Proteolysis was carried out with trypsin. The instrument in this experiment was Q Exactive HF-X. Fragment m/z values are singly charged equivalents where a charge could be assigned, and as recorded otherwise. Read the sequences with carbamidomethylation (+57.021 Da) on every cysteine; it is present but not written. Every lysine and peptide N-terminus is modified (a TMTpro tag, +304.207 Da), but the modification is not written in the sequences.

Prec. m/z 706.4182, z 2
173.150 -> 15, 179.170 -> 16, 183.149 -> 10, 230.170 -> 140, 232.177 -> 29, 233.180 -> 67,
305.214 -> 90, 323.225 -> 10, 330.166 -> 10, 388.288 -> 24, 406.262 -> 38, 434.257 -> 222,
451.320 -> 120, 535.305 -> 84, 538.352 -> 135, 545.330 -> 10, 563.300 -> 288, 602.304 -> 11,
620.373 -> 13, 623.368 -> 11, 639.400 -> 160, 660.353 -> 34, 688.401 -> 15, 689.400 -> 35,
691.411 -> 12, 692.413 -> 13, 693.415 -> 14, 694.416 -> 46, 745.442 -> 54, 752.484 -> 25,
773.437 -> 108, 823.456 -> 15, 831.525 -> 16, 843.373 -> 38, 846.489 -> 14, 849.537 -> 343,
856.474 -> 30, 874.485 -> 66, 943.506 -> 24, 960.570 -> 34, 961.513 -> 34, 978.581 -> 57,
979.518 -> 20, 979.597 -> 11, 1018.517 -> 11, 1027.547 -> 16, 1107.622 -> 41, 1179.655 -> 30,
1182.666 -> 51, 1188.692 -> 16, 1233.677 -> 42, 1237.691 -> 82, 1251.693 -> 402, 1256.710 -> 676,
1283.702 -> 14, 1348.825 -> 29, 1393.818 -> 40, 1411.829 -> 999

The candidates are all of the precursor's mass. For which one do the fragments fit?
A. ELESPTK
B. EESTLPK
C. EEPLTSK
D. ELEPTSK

C: EEPLTSK. b and y ions with a match: 4 for A, 6 for B, 12 for C and 8 for D.

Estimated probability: 99%
Ion assignments: y1 = 451.320; y2 = 538.352; y3 = 639.400; y4 = 752.484; y5 = 849.537; y6 = 978.581; b1 = 434.257; b2 = 563.300; b3 = 660.353; b4 = 773.437; b5 = 874.485; b6 = 961.513; y5-H2O = 831.525; y6-H2O = 960.570; b5-H2O = 856.474; b6-H2O = 943.506; a1 = 406.262; a2 = 535.305; a4 = 745.442; a5 = 846.489; precursor = 1411.829; whole tag = 305.214; y6 13C = 979.597